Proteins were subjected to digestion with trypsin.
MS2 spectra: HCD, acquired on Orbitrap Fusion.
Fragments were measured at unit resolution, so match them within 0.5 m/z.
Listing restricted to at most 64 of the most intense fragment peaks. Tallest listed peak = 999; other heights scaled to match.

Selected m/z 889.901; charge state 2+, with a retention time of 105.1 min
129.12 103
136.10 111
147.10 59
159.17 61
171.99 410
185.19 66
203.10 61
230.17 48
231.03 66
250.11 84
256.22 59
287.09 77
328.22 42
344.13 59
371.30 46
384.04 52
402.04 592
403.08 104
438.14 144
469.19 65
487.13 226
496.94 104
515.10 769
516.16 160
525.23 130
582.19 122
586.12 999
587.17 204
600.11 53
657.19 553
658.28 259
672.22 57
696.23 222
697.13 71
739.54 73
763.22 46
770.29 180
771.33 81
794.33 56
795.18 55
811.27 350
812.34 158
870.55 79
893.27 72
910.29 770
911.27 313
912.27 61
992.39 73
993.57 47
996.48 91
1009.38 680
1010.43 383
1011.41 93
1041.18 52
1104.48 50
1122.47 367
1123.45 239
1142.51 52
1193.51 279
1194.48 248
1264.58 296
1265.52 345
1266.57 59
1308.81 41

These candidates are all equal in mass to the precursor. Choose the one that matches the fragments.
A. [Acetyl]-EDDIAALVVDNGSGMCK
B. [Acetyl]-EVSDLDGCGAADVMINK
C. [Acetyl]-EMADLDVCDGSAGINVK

[Acetyl]-EDDIAALVVDNGSGMCK, choice A. How many b and y ions does each candidate match? 19 for A, 4 for B and 2 for C.

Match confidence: 99%
Peak identities: 129.12 = y1-H2O, 147.10 = y1, 171.99 = b1, 250.11 = y2, 287.09 = b2, 384.04 = b3-H2O, 402.04 = b3, 403.08 = b3 iso1, 438.14 = y4, 487.13 = a4, 515.10 = b4, 516.16 = b4 iso1, 525.23 = y5, 582.19 = y6, 586.12 = b5, 587.17 = b5 iso1, 657.19 = b6, 658.28 = b6 iso1, 696.23 = y7, 697.13 = y7 iso1, 770.29 = b7, 771.33 = b7 iso1, 794.33 = y8-NH3, 811.27 = y8, 812.34 = y8 iso1, 893.27 = y9-NH3, 910.29 = y9, 911.27 = y9 iso1, 992.39 = y10-NH3, 993.57 = y10-NH3 iso1, 1009.38 = y10, 1010.43 = y10 iso1, 1104.48 = y11-H2O, 1122.47 = y11, 1123.45 = y11 iso1, 1193.51 = y12, 1194.48 = y12 iso1, 1264.58 = y13